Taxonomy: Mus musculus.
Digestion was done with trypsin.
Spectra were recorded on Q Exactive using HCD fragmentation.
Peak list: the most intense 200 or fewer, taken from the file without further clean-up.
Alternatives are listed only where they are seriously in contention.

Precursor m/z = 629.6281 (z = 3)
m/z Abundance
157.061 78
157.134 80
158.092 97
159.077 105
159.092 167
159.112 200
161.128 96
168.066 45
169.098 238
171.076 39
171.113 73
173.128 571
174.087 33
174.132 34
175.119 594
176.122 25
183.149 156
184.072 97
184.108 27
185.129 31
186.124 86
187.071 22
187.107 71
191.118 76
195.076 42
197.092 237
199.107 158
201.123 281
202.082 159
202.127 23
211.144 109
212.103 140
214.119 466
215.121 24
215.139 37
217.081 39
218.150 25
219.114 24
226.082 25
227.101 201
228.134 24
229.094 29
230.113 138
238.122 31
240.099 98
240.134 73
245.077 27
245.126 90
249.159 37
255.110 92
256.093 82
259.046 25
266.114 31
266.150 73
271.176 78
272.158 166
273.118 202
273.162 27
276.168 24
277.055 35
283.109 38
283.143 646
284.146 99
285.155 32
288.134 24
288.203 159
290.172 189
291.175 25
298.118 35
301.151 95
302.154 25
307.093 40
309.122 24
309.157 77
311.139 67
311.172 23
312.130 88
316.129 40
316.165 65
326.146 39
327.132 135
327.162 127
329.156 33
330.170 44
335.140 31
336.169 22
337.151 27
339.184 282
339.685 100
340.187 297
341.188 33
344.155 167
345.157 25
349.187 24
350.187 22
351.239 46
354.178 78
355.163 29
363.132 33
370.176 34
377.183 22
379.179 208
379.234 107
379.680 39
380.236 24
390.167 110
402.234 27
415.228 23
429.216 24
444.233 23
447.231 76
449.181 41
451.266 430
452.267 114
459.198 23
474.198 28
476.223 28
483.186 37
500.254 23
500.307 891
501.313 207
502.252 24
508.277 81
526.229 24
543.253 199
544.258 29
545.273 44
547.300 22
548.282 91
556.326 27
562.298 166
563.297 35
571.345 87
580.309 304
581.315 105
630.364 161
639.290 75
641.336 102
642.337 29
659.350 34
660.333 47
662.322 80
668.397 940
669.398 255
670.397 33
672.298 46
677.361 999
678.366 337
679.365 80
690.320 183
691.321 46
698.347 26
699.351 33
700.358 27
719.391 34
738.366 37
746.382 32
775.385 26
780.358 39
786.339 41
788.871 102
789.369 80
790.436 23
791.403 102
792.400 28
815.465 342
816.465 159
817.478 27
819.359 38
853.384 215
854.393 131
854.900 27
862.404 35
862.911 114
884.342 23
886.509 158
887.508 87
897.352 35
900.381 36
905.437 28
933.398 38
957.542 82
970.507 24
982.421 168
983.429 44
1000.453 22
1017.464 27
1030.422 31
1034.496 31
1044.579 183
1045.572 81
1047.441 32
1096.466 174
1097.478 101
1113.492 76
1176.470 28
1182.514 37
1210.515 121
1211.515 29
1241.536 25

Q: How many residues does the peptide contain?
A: It has 14 residues.

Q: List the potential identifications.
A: YFD(cam)RVDENNPEYLR - fairly high

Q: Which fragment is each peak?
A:
mz,ion
158.092,y1-NH3
175.119,y1
176.122,y1 M+1
271.176,y2-NH3
283.143,a2
284.146,a2 M+1
288.203,y2
311.139,b2
326.146,internal NNP
339.184,y5++
339.685,y5++ M+1
390.167,internal PEY
451.266,y3
452.267,y3 M+1
476.223,internal FD(cam)R
483.186,b3
543.253,internal D(cam)RVD
544.258,internal D(cam)RVD M+1
562.298,y4-H2O
563.297,y4-H2O M+1
580.309,y4
581.315,y4 M+1
639.290,b4
659.350,y5-H2O
660.333,y5-NH3
677.361,y5
678.366,y5 M+1
679.365,y5 M+2
780.358,y12-NH3++
788.871,y12++
789.369,y12++ M+1
791.403,y6
792.400,y6 M+1
853.384,b6
854.393,b6 M+1
862.404,y13++
982.421,b7
983.429,b7 M+1
1017.464,y8-NH3
1034.496,y8
1096.466,b8
1097.478,b8 M+1
1182.514,a9
1210.515,b9
1211.515,b9 M+1

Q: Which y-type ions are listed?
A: y1, y2, y3, y4, y5, y6, y8, y12 and y13.

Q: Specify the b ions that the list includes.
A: b2, b3, b4, b6, b7, b8 and b9.

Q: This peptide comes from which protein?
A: Alpha-adducin (Add1, Q9QYC0), residues 24 to 37.

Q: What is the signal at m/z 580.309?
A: m/z: 580.309 | Ion: y4 | Description: the last 4 residues (EYLR), charge 1+